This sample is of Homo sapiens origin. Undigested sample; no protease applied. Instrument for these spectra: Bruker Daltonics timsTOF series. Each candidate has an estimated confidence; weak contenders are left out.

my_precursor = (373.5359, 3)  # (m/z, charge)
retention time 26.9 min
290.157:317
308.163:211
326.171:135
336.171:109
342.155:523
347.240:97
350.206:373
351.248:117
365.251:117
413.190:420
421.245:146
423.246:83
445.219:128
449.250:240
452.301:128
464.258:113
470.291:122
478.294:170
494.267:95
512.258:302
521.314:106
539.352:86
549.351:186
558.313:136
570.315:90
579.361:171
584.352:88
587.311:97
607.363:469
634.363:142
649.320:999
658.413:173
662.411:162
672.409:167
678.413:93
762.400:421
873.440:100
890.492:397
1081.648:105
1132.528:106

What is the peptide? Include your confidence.
DLKIHVAHW (99%)

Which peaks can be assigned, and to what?
mz,ion
342.155,y2
413.190,y3
449.250,b8-NH3++
470.291,b4
512.258,y4
579.361,a5
607.363,b5
649.320,y5
762.400,y6
890.492,y7

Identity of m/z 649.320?
The peak at m/z 649.320 is the ion y5, which here means the last 5 residues (HVAHW), charge 1+.